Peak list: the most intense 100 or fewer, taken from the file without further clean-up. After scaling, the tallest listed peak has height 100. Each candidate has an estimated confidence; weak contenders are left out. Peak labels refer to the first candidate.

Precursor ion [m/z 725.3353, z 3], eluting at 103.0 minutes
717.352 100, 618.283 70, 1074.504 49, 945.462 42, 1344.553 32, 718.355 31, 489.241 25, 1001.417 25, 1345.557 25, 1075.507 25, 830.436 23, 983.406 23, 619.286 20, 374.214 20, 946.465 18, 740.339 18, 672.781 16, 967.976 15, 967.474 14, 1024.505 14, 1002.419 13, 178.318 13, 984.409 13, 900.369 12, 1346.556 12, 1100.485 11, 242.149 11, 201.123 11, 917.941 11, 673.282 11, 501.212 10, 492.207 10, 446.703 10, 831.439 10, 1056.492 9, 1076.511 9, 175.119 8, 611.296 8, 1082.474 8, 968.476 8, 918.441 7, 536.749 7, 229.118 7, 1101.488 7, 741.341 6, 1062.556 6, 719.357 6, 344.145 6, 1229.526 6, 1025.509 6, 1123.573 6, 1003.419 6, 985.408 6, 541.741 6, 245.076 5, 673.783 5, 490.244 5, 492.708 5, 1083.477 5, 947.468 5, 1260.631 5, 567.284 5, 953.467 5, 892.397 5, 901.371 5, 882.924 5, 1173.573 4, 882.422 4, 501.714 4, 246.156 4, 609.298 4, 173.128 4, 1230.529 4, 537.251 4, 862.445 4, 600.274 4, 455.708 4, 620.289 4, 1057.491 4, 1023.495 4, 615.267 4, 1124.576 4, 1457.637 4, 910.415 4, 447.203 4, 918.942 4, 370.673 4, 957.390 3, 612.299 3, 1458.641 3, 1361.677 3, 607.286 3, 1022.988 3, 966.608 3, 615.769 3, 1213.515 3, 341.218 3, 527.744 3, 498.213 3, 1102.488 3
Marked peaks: 717.352 (y6+); 618.283 (y5+); 1074.504 (y9+); 945.462 (y8+); 1344.553 (b12+); 718.355 (y6+ iso1); 489.241 (y4+); 1001.417 (b9+); 1345.557 (b12+ iso1); 1075.507 (y9+ iso1); 830.436 (y7+); 983.406 (b9-H2O+); 619.286 (y5+ iso1); 374.214 (y3+); 946.465 (y8+ iso1); 740.339 (b7+); 672.781 (b12++); 1002.419 (b9+ iso1); 984.409 (b9-H2O+ iso1); 900.369 (b8+); 1346.556 (b12+ iso2); 1100.485 (b10+); 201.123 (internal TV); 673.282 (b12++ iso1); 501.212 (b9++); 492.207 (b9-H2O++); 831.439 (y7+ iso1); 1056.492 (y9-H2O+); 1076.511 (y9+ iso2); 175.119 (y1+); 1082.474 (b10-H2O+); 229.118 (internal VE); 1101.488 (b10+ iso1); 741.341 (b7+ iso1); 719.357 (y6+ iso2); 344.145 (internal VED); 1229.526 (b11+); 1003.419 (b9+ iso2); 985.408 (b9-H2O+ iso2); 541.741 (b10-H2O++); 245.076 (internal ED); 673.783 (b12++ iso2); 490.244 (y4+ iso1); 492.708 (b9-H2O++ iso1); 1083.477 (b10-H2O+ iso1); 947.468 (y8+ iso2); 901.371 (b8+ iso1); 1173.573 (y10+); 501.714 (b9++ iso1); 246.156 (y2+); 173.128 (internal TV-CO); 1230.529 (b11+ iso1); 600.274 (y5-H2O+); 620.289 (y5+ iso2); 1057.491 (y9-H2O+ iso1); 615.267 (b11++); 1457.637 (b13+); 370.673 (b7++); 1458.641 (b13+ iso1); 615.769 (b11++ iso1); 498.213 (b5+); 1102.488 (b10+ iso2)
Best hit: MGATHVE[+14.0157]C[+57.0215]TVEDIVEDQAR [50%]
Neutral mass: 2172.984 Da

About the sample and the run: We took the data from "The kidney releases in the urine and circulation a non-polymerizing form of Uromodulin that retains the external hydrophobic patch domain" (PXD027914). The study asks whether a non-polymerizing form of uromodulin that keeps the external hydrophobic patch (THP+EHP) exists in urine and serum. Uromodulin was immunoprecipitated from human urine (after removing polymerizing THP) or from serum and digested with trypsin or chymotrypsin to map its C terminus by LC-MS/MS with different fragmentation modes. Sample details: organism: Homo sapiens; method: Orbitrap Fusion Lumos, trypsin digest, EThcD. Proteins were proteolysed with trypsin. Fragmentation was carried out by HCD.